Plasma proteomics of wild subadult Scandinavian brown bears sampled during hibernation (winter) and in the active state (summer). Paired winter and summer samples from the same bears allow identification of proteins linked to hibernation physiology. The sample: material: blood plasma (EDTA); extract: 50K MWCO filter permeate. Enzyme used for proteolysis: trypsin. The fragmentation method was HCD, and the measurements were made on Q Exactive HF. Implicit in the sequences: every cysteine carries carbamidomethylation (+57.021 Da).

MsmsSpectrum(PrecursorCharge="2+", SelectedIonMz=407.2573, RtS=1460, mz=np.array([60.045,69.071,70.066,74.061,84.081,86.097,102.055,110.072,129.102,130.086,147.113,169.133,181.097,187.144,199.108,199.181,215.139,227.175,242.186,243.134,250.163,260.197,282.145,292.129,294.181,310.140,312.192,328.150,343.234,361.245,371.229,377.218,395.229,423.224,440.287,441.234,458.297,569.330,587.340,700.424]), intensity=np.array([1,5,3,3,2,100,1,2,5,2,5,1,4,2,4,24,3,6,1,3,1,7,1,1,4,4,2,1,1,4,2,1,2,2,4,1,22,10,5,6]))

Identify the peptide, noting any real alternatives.
ILEPTLK
Estimated confidence: firm

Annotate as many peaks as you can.
70.066 = Imm-P, 74.061 = Imm-T, 84.081 = Imm-K-NH3, 86.097 = Imm-L/I, 102.055 = Imm-E, 129.102 = y1-H2O, 130.086 = y1-NH3, 147.113 = y1, 181.097 = internal PT-H2O, 187.144 = internal TL-CO, 199.108 = internal PT, 199.181 = a2, 215.139 = internal TL, 227.175 = b2, 242.186 = y2-H2O, 243.134 = internal LE, 260.197 = y2, 294.181 = internal PTL-H2O, 310.140 = internal EPT-H2O, 312.192 = internal PTL, 328.150 = internal EPT, 343.234 = y3-H2O, 361.245 = y3, 440.287 = y4-H2O, 441.234 = internal LEPT, 458.297 = y4, 569.330 = y5-H2O, 587.340 = y5, 700.424 = y6